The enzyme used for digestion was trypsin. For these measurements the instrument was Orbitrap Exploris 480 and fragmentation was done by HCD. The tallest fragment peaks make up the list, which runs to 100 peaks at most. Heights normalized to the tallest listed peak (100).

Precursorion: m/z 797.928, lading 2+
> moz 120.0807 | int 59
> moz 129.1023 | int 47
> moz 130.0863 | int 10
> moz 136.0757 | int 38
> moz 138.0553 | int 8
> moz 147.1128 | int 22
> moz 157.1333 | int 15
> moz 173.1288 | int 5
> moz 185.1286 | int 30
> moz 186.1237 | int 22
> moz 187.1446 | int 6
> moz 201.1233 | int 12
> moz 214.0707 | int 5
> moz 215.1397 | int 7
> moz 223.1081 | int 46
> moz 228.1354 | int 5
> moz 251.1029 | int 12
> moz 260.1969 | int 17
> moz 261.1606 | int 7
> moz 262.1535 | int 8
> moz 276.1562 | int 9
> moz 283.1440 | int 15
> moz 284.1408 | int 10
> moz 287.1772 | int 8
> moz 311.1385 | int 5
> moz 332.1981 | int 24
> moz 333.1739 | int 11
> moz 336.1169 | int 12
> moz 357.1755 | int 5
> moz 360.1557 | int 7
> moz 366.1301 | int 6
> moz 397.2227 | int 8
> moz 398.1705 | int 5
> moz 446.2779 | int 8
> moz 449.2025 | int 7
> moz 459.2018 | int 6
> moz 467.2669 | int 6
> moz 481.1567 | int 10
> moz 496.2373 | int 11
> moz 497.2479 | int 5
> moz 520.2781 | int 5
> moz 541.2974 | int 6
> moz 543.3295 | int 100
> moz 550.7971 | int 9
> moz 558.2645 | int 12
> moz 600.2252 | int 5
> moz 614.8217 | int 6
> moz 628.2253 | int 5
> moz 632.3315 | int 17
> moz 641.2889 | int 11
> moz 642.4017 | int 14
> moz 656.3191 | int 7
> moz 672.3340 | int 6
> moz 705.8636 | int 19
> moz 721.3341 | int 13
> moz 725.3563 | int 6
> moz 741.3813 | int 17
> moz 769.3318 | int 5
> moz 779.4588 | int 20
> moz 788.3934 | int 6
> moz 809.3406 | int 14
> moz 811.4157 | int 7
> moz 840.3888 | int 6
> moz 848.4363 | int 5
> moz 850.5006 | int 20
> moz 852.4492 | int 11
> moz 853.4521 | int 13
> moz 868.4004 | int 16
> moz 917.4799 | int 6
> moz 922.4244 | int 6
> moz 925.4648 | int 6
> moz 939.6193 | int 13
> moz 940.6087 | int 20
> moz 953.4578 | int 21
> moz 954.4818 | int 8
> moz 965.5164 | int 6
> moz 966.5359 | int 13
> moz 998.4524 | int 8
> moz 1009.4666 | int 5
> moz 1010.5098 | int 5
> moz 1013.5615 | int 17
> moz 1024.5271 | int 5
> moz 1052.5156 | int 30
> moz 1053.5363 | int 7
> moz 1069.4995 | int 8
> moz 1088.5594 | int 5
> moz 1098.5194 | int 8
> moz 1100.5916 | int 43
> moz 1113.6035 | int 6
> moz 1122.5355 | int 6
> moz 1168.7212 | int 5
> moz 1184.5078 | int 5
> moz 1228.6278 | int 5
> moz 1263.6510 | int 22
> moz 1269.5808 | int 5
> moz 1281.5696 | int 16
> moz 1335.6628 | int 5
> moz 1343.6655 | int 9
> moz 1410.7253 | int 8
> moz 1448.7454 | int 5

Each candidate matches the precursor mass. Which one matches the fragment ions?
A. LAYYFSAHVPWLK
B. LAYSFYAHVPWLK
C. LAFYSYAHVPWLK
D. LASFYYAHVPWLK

C; LAFYSYAHVPWLK. In terms of matched b and y ions, the counts are 15 for A, 16 for B, 21 for C and 16 for D.

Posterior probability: 99%
Identified fragments: 120.0807 [immonium F] | 129.1023 [y1-H2O+] | 130.0863 [y1-NH3+] | 136.0757 [immonium Y] | 147.1128 [y1+] | 157.1333 [a2+] | 185.1286 [b2+] | 223.1081 [int. YS-CO] | 251.1029 [int. YS] | 260.1969 [y2+] | 283.1440 [int. FY-CO] | 284.1408 [int. PW] | 311.1385 [int. FY] | 332.1981 [b3+] | 397.2227 [int. PWL] | 398.1705 [int. FYS] | 446.2779 [y3+] | 459.2018 [int. SYAH] | 543.3295 [y4+] | 550.7971 [y9++] | 632.3315 [y10++] | 642.4017 [y5+] | 705.8636 [y11++] | 741.3813 [y12++] | 779.4588 [y6+] | 850.5006 [y7+] | 925.4648 [a8+] | 953.4578 [b8+] | 1013.5615 [y8+] | 1024.5271 [a9+] | 1052.5156 [b9+] | 1100.5916 [y9+] | 1263.6510 [y10+] | 1335.6628 [b11+] | 1410.7253 [y11+] | 1448.7454 [b12+]